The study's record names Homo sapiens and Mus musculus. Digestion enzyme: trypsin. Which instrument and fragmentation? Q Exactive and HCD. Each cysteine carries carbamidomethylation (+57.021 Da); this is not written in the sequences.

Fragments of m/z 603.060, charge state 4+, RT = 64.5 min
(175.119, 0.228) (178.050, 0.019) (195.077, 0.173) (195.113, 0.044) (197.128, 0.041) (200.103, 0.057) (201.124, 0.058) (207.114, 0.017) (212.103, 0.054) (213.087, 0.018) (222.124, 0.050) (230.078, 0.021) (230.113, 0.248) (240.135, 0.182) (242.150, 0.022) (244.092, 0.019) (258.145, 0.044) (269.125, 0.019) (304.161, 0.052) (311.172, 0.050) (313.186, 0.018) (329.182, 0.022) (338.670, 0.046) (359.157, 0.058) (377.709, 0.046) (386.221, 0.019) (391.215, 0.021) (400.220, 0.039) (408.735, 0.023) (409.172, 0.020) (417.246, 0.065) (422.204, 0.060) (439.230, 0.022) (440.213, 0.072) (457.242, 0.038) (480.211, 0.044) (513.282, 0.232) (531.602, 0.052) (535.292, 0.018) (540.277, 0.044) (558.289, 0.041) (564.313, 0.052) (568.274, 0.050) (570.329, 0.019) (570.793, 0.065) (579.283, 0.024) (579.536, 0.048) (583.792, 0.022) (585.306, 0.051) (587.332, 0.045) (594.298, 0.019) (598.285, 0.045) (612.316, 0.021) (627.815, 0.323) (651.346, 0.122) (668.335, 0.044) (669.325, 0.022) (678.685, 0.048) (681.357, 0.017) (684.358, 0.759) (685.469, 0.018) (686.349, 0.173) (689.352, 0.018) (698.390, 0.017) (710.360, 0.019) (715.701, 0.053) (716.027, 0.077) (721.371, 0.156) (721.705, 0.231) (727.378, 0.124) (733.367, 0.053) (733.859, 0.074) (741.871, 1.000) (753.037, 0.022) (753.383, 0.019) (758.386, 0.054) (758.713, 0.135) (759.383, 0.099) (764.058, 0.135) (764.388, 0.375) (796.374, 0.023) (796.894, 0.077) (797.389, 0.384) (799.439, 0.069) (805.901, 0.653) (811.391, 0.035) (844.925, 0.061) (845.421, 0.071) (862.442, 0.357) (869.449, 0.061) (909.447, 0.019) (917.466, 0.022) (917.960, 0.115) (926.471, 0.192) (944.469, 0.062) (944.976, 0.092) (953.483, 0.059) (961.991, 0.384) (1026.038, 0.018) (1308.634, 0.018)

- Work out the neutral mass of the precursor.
  2408.211 Da, i.e. (m/z − 1.00728) × 4.

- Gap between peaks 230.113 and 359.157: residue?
  It works out to 129.044, which fits glutamate (E) (residue mass 129.043).

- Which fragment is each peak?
  - y12++, 741.87
- y11++, 684.36
- y13++, 805.90
- y13-NH3++, 797.39
- y16++, 961.99
- y14++, 862.44
- y10++, 627.82
- b2, 230.11
- y8++, 513.28
- y1, 175.12
- y15++, 926.47
- EK-H2O internal, 240.14
- b6, 686.35
- y18+++, 727.38
- y5, 651.35
- y15-NH3++, 917.96
- y13-H2O++, 796.89
- b7, 799.44
- y3, 417.25
- y9++, 570.79
- y7, 869.45
- y16-NH3++, 953.48
- b3, 359.16
- AQ internal, 200.10
- b2-H2O, 212.10
- y4, 564.31
- y2, 304.16
- EKA-H2O internal, 311.17
- b6-H2O, 668.34
- EK internal, 258.15
- b5-H2O, 540.28
- b5, 558.29
- b7++, 400.22
- QEKA internal, 457.24
- QL internal, 242.15
- y15-H2O++, 917.47
- b6-NH3, 669.33
- EKA internal, 329.18
- b7-H2O++, 391.22
- ND internal, 230.08
- QD internal, 244.09
- y17++, 1026.04
- AQL internal, 313.19
- b2-NH3, 213.09

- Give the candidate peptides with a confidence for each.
    TQEKAQLQDLNDRFASFIER	99%

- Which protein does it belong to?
  Neurofilament light polypeptide (NEFL, P07196, Homo sapiens), residues 88 to 107 (not unique: other genes encoding it, 1).

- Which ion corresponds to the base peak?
  The peak at m/z 741.871 is the ion y12++, which here means the last 12 residues (DLNDRFASFIER), charge 2+.

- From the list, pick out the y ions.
  y1, y2, y3, y4, y5, y7, y8, y9, y10, y11, y12, y13, y14, y15, y16, y17 and y18.

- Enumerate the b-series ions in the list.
  b2, b3, b5, b6 and b7.